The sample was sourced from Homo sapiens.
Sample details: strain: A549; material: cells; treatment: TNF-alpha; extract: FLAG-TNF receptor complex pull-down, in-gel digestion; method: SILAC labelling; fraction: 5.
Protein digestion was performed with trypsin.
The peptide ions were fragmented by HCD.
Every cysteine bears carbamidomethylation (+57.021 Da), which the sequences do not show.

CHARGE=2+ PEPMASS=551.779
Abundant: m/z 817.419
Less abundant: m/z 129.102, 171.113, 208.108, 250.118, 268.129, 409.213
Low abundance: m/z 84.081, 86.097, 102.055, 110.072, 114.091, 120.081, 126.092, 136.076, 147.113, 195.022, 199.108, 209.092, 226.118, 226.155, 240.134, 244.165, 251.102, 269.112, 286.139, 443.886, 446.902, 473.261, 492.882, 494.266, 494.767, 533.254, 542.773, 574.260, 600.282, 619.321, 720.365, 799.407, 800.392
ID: (+42.01)-DKPTNNFPK
Assignment confidence: high, 98%
Could also be: none close
Modified residues: acetylation on the N-terminus
Matched intensity: 68%
Annotated peaks: 817.419 [y7], 171.113 [int. PT-CO], 129.102 [y1-H2O], 268.129 [b2-H2O], 409.213 [y7 2+], 244.165 [y2], 574.260 [int. PTNNF], 269.112 [b2-NH3], 286.139 [b2], 542.773 [precursor-H2O 2+], 84.081 [immonium K-NH3], 473.261 [y8 2+], 720.365 [y6], 800.392 [y7-NH3], 120.081 [immonium F], 799.407 [y7-H2O], 199.108 [int. PT], 619.321 [y5], 226.155 [y2-H2O], 147.113 [y1]